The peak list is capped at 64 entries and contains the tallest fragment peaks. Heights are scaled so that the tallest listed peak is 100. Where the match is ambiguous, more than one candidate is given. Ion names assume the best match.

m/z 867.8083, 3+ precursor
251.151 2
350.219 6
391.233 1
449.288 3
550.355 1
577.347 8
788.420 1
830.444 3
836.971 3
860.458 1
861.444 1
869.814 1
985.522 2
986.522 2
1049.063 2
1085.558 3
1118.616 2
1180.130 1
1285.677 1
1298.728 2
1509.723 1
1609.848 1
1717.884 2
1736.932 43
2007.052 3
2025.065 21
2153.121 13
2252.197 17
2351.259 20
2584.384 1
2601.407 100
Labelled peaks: y3 +FPK = 391.23; y8 = 1085.56; y10 +SL = 1285.68; y18 = 2025.07; y20 +GA = 2153.12; y21 +V = 2252.20; y22 +V = 2351.26; b2 +LH = 251.15; b3 +V = 350.22; b4 +V = 449.29; b6 +GA = 577.35; y18-18 = 2007.05; b11-18 = 985.52; b14-18 = 1298.73; precursor = 2601.41; b11-18 13C = 986.52
Candidates:
#1 LHVVGAPGGQSLSLSLDDLHK[+86.0368]FPK: 35%
Measured neutral mass: 2600.403 Da

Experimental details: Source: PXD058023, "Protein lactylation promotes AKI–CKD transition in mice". Species of origin: Mus musculus. Sample conditions: material: kidney. Peptides were generated by digestion with trypsin. What were the spectra measured on? timsTOF Pro. Processing: isotope clusters collapsed and converted to charge 1; other peaks left as measured.